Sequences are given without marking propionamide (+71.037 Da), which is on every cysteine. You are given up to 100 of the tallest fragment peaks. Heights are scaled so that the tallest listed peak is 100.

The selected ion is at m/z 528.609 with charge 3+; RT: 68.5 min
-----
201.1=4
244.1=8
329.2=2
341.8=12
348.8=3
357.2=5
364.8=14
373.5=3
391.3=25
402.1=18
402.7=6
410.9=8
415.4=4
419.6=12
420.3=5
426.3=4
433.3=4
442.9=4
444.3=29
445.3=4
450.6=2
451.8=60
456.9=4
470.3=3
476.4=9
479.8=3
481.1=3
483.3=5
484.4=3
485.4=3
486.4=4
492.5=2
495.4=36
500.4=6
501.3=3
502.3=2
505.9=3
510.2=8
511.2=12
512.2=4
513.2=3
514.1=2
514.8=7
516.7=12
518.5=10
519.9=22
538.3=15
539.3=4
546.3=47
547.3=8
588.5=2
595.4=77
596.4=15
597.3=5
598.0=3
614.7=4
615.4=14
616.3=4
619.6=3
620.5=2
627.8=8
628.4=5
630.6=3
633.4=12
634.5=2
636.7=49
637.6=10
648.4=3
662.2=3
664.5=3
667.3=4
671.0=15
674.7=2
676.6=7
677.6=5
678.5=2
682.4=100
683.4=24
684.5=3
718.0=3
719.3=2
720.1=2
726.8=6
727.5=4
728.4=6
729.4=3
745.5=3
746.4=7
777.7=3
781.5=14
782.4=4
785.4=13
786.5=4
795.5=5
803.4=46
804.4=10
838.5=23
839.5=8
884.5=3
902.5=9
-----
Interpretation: MTEAISLGVSGFFPK (confidence 99%)
Modifications: none; Calculated monoisotopic mass: 1582.8065 Da; Explained intensity: 64%; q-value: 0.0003; Observed mass: 1582.805 Da; Residues the ladder does not order: M1-A4, P14-K15
Interpreted peaks: 244.1 [y2]; 341.8 [y6^2+]; 364.8 [b7-H2O^2+]; 391.3 [y3]; 402.1 [b8^2+]; 410.9 [y8-H2O^2+]; 433.3 [b4]; 451.8 [b9^2+]; 476.4 [y9^2+]; 495.4 [b10^2+]; 519.9 [y10^2+]; 538.3 [y4]; 539.3 [y4 iso1]; 546.3 [b5]; 547.3 [b5 iso1]; 595.4 [y5]; 596.4 [y5 iso1]; 615.4 [b6-H2O]; 616.3 [b6-H2O iso1]; 633.4 [b6]; 634.5 [b6 iso1]; 671.0 [b13^2+]; 682.4 [y6]; 683.4 [y6 iso1]; 746.4 [b7]; 781.5 [y7]; 782.4 [y7 iso1]; 803.4 [b8]; 804.4 [b8 iso1]; 838.5 [y8]; 839.5 [y8 iso1]; 902.5 [b9]

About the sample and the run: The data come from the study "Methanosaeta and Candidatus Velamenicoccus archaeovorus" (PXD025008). Experimental condition: run type: fraction series; organism: Methanosaeta and Candidatus Velamenicoccus archaeovorus (enrichment culture); material: cells; medium: methanogenic medium with limonene as carbon source; fraction: gel slice 10. Cleavage enzyme: trypsin. Instrument and fragmentation method: LTQ Orbitrap Velos, CID. Fragment masses are of low resolution, good to about 0.5 m/z.